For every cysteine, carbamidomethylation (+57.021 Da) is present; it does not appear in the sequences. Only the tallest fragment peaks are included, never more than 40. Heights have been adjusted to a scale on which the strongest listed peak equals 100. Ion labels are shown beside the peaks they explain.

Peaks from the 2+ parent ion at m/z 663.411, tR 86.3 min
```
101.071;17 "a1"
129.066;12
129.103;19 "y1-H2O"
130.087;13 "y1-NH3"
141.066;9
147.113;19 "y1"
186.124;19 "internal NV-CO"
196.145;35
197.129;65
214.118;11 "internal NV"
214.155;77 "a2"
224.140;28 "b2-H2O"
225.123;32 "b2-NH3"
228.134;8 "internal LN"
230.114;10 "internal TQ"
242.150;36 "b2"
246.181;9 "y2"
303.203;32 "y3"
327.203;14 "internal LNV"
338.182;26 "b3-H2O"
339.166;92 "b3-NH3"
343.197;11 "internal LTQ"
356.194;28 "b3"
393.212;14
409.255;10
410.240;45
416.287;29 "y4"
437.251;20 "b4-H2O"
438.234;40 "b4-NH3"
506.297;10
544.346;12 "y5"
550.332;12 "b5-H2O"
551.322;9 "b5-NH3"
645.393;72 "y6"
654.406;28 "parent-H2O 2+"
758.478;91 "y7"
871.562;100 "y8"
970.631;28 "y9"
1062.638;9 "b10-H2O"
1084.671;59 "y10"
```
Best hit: QLNVLLTQLGVK (firm, 99%)
Formula: C60H108N16O17; Calculated monoisotopic mass: 1324.8078 Da; Explained intensity: 83%; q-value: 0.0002; Source protein: Bifunctional carbon monoxide dehydrogenase/acetyl-CoA synthase, subunit delta (CD630_07250, Q189S1); Protein's organism: Clostridioides difficile; Order not shown by the fragments: Q1-L2

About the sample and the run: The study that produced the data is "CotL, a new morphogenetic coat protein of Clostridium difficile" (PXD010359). Derived from Clostridioides difficile 630. The sample: strain: 630; material: spores; extract: total spore proteins, urea 8 M. The enzyme used for digestion was trypsin. The mass spectrometer used was Q Exactive HF, with HCD as the fragmentation method.